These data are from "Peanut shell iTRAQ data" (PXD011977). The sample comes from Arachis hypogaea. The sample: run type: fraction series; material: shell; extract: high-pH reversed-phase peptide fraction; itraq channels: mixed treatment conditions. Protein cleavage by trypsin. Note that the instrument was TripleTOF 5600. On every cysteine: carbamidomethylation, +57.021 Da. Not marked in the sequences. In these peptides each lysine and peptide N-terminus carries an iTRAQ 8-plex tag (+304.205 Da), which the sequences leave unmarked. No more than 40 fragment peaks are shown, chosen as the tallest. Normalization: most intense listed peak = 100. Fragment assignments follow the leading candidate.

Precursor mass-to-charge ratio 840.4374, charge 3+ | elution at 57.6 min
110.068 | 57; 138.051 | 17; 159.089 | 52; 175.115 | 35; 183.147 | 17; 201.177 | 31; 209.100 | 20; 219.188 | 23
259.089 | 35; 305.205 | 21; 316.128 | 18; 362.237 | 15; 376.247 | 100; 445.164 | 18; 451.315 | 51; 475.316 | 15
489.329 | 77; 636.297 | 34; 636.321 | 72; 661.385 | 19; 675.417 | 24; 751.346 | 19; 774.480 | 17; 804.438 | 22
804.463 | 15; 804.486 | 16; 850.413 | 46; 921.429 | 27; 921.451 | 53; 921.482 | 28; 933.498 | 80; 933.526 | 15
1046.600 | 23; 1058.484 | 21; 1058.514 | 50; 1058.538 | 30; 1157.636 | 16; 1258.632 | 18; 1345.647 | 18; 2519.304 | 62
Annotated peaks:
  636.321 y5
  751.346 y6
  850.413 y7
  921.451 y8
  1058.514 y9
  1258.632 y11
  1345.647 y12
  376.247 b1
  489.329 b2
  675.417 b3
  804.463 b4
  933.498 b5
  1046.600 b6
  1157.636 b7-NH3
  2519.304 precursor
  316.128 internal-WE
  159.089 Imm-W
Hits:
1) AIWEELQSTVHAVDQMTTR (prob. 99%)
Mods: only the fixed ones; Calculated mass: 2518.2793 Da; Explained intensity: 56%; Order taken from the database: T9-V10, Q15-R19